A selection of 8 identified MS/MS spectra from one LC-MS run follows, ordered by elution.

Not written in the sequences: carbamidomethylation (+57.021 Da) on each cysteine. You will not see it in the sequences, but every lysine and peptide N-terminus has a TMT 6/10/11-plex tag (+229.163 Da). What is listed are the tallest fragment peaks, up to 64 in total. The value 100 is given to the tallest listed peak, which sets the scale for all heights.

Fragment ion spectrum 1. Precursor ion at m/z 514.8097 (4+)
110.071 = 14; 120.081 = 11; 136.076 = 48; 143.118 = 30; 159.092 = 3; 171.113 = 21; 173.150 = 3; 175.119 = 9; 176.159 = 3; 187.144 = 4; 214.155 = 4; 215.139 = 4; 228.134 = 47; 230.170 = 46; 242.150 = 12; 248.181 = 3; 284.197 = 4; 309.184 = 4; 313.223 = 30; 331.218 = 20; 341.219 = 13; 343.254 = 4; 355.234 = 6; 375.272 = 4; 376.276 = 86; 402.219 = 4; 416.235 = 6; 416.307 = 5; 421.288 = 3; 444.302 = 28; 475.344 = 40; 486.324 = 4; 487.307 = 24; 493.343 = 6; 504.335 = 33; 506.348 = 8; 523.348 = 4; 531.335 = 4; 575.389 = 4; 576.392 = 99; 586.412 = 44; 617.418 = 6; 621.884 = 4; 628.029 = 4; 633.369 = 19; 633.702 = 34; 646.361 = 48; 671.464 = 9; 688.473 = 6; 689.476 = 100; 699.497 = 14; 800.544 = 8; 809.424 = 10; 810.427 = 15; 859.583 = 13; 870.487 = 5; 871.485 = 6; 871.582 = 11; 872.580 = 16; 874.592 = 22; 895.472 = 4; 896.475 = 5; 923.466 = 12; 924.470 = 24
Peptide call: IARDEGSKAFFK (fairly high)
Ion assignments: 120.08 -> Imm-F | 230.17 -> cleaved tag | 343.25 -> b1 | 376.28 -> y1 | 523.35 -> y2 | 621.88 -> y7^2 | 871.49 -> b6

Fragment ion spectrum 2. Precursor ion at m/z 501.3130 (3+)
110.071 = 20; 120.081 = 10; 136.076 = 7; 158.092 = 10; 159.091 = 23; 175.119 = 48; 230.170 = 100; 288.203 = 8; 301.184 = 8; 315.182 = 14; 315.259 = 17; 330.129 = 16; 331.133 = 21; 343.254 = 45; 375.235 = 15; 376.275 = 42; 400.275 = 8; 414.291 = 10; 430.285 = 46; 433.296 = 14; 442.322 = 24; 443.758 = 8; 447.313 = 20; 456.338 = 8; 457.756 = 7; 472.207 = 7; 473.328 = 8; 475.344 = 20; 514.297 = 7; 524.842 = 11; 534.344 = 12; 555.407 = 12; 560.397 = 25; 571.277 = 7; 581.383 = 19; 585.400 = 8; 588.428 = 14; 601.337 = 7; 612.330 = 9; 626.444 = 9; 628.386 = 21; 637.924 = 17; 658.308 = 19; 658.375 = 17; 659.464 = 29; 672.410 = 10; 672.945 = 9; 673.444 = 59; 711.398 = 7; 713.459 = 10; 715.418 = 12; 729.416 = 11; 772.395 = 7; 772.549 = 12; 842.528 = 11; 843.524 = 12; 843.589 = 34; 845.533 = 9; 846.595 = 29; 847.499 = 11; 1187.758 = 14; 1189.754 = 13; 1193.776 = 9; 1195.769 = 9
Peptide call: RNEVWLVK (fairly high)
Ion assignments: 159.09 -> Imm-W | 230.17 -> cleaved tag | 315.18 -> b3^2 | 376.28 -> y1 | 457.76 -> b5^2 | 475.34 -> y2 | 514.30 -> b6^2 | 588.43 -> y3 | 612.33 -> b3-NH3 | 711.40 -> b4-NH3

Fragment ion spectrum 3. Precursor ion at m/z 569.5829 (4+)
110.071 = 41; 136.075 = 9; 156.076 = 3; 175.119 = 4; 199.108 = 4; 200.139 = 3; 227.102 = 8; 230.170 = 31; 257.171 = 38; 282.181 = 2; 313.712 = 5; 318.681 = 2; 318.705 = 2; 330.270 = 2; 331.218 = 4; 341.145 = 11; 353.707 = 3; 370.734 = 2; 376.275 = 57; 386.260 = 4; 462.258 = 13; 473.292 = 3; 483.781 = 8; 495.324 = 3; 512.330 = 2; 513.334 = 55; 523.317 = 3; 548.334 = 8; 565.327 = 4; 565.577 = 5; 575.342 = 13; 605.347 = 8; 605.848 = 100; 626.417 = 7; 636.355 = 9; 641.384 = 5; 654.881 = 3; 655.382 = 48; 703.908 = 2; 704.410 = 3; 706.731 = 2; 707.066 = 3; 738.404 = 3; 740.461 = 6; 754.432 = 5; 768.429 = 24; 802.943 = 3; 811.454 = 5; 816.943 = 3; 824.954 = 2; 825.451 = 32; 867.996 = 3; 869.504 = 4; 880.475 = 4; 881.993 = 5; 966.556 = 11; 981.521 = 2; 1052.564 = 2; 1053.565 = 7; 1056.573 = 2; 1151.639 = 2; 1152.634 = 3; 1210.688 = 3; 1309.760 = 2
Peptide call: TMIYKDVPENLHK (high)
Ion assignments: 110.07 -> Imm-H | 136.08 -> Imm-Y | 199.11 -> PE-CO internal | 227.10 -> PE internal | 230.17 -> cleaved tag | 257.17 -> y2^2 | 313.71 -> y3^2 | 331.22 -> b1 | 341.15 -> PEN internal | 370.73 -> y4^2 | 376.28 -> y1 | 462.26 -> b2 | 473.29 -> KD internal | 483.78 -> y6^2 | 495.32 -> y2-H2O | 513.33 -> y2 | 548.33 -> b5^2 | 565.33 -> p-NH3^4 | 565.58 -> p-NH3^4 iso1 | 575.34 -> b3 | 605.85 -> b6^2 | 626.42 -> y3 | 636.36 -> YKD internal | 655.38 -> b7^2 | 703.91 -> b8^2 | 704.41 -> b8^2 iso1 | 738.40 -> b4 | 740.46 -> y4 | 768.43 -> b9^2 | 816.94 -> b10-NH3^2 | 825.45 -> b10^2 | 869.50 -> y5 | 881.99 -> b11^2 | 966.56 -> y6 | 1210.69 -> b6 | 1309.76 -> b7

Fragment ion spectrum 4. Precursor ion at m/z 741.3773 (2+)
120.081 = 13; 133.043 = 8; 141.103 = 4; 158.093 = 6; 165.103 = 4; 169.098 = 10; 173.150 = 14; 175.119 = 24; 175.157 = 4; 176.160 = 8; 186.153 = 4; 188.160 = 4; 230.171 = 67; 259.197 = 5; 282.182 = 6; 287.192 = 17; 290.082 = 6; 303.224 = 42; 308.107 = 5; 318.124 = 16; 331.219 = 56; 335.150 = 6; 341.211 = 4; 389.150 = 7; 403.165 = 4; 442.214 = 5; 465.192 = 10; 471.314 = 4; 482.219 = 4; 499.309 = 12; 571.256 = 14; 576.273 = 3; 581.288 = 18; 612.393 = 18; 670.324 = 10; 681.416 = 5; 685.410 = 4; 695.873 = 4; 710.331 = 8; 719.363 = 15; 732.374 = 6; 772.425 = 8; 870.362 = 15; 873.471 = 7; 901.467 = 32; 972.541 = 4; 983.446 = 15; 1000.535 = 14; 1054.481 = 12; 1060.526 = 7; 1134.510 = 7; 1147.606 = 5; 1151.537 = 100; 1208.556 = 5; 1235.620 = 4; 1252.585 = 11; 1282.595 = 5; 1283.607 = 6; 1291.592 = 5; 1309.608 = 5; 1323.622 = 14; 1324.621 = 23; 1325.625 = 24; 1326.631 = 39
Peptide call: TPALCEVFCR (high)
Ion assignments: 120.08 -> Imm-F | 133.04 -> Imm-C(cam) | 141.10 -> PA-CO internal | 158.09 -> y1-NH3 | 169.10 -> PA internal | 175.12 -> y1 | 230.17 -> cleaved tag | 282.18 -> PAL internal | 290.08 -> CE internal | 303.22 -> a1 | 308.11 -> FC internal | 318.12 -> y2-NH3 | 331.22 -> b1 | 335.15 -> y2 | 389.15 -> CEV internal | 403.17 -> LCE internal | 442.21 -> PALC internal | 465.19 -> y3-NH3 | 471.31 -> a3 | 482.22 -> y3 | 499.31 -> b3 | 571.26 -> PALCE internal | 576.27 -> y9^2 | 581.29 -> y4 | 612.39 -> b4 | 670.32 -> PALCEV internal | 710.33 -> y5 | 732.37 -> p-H2O^2 | 772.43 -> b5 | 870.36 -> y6 | 873.47 -> a6 | 901.47 -> b6 | 972.54 -> a7 | 983.45 -> y7 | 1000.54 -> b7 | 1054.48 -> y8 | 1134.51 -> y9-NH3 | 1147.61 -> b8 | 1151.54 -> y9

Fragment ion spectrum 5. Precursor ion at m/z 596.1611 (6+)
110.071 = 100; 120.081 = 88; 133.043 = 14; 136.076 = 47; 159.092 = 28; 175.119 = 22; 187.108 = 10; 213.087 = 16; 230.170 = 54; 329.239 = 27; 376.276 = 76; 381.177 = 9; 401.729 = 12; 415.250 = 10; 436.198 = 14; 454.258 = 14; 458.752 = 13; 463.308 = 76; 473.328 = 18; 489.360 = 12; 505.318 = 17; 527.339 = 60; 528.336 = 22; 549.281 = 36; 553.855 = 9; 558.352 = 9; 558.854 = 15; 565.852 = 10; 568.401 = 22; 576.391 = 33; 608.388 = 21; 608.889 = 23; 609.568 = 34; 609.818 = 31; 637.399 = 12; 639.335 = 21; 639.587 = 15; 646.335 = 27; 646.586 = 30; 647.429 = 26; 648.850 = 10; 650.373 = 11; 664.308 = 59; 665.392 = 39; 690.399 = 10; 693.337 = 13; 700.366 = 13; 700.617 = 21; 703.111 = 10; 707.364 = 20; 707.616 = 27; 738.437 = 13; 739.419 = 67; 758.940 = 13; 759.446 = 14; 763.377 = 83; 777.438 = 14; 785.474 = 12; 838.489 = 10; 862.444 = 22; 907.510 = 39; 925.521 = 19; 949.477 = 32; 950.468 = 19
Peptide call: GQLHHNTGEETRLEMDKFPFVALSK (fairly high)
Ion assignments: 110.07 -> Imm-H | 120.08 -> Imm-F | 230.17 -> cleaved tag | 376.28 -> y1 | 401.73 -> b5^2 | 415.25 -> b2 | 458.75 -> b6^2 | 463.31 -> y2 | 528.34 -> b3 | 576.39 -> y3 | 637.40 -> a4 | 647.43 -> y4 | 665.39 -> b4 | 693.34 -> b16^3

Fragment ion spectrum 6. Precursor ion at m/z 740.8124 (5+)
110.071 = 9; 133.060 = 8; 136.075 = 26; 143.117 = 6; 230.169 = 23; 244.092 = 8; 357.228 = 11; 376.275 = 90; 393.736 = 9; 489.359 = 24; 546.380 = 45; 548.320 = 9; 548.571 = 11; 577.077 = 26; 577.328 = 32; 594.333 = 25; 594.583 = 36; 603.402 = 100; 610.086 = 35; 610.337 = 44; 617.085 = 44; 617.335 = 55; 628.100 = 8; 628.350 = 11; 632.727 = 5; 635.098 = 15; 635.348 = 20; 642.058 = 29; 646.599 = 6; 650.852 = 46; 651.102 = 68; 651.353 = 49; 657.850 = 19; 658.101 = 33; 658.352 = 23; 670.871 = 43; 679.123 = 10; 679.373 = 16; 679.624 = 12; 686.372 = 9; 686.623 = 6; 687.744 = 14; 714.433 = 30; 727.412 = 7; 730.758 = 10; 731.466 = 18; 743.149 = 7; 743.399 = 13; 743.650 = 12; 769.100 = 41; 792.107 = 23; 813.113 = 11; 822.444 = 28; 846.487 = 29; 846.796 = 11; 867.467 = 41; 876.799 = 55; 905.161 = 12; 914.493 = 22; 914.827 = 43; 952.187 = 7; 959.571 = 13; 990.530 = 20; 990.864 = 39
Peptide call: EVATRPLTQDLLKHEDCYILDQGGLK (high)
Ion assignments: 110.07 -> Imm-H | 136.08 -> Imm-Y | 230.17 -> cleaved tag | 244.09 -> QD internal | 376.28 -> y1 | 393.74 -> b5^2 | 489.36 -> y2 | 546.38 -> y3 | 603.40 -> y4 | 642.06 -> b13^3 | 670.87 -> b10^2 | 687.74 -> b14^3 | 714.43 -> y5-NH3 | 727.41 -> b11^2 | 730.76 -> b15^3 | 731.47 -> y5 | 769.10 -> b16^3 | 822.44 -> b17^3 | 846.49 -> y6 | 876.80 -> b18^3 | 914.49 -> b19^3 | 914.83 -> b19^3 iso1 | 952.19 -> b20^3 | 959.57 -> y7 | 990.53 -> b21^3 | 990.86 -> b21^3 iso1

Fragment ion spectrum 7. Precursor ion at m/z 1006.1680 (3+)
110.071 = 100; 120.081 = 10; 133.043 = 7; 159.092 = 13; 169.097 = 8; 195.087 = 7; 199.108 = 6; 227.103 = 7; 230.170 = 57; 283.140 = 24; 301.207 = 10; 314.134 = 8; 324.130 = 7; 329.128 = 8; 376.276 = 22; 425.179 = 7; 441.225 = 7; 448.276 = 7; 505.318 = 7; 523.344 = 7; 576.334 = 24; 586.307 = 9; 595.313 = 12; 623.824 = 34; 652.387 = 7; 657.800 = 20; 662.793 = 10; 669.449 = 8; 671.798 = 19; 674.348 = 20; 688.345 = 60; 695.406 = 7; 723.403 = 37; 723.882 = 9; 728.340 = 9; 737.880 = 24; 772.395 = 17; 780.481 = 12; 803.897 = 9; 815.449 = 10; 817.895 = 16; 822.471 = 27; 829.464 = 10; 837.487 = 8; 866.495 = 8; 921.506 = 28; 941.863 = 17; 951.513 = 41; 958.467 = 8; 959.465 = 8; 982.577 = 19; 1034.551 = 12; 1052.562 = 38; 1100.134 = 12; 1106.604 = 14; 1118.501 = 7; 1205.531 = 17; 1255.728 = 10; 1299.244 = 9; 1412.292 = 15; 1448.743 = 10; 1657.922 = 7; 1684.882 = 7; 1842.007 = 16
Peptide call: ALENDADCSHLLPMNPNDGSLFK (high)
Ion assignments: 110.07 -> Imm-H | 120.08 -> Imm-F | 133.04 -> Imm-C(cam) | 230.17 -> cleaved tag | 301.21 -> b1 | 376.28 -> y1 | 523.34 -> y2 | 662.79 -> b10-H2O^2 | 671.80 -> b10^2 | 728.34 -> b11^2 | 780.48 -> y5 | 958.47 -> b7 | 959.47 -> b7 iso1 | 1106.60 -> y8 | 1118.50 -> b8 | 1205.53 -> b9 | 1448.74 -> y11

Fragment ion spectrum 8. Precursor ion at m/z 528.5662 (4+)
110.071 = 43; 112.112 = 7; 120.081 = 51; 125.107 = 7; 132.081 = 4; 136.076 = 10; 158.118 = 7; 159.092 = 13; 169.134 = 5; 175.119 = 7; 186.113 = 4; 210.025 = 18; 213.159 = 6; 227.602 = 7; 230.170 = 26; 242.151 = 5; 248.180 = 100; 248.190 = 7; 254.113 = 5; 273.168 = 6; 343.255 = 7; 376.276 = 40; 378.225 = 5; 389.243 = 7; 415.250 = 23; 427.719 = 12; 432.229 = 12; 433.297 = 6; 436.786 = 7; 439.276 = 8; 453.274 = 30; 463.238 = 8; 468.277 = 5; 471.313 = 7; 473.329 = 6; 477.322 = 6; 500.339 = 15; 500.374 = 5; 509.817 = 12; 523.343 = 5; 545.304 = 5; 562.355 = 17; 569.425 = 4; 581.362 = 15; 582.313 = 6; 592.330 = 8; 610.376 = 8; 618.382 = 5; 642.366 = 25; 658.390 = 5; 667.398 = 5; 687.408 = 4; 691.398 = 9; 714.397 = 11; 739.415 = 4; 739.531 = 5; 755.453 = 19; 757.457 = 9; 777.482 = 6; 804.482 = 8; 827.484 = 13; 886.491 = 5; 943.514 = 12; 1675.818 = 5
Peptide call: THLPVQLLPSSFWK (high)
Ion assignments: 110.07 -> Imm-H | 120.08 -> Imm-F | 159.09 -> Imm-W | 230.17 -> cleaved tag | 273.17 -> y2-NH3^2 | 376.28 -> y1 | 389.24 -> b5^2 | 453.27 -> b6^2 | 468.28 -> b2 | 509.82 -> b7^2 | 562.36 -> y2 | 581.36 -> b3 | 777.48 -> b5

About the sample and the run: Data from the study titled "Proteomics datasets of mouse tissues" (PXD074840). The sample was obtained from Mus musculus. Tissue-resolved proteome and N-glycoproteome atlas of adult male and female C57BL/6N mice across many tissues. Each tissue was analysed as a TMT 11-plex set of five males and five females plus a pooled reference. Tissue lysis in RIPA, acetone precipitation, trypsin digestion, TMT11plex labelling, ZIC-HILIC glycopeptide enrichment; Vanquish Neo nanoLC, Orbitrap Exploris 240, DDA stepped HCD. The digesting enzyme was trypsin. The spectra come from Orbitrap Exploris 240, and fragmentation was by HCD.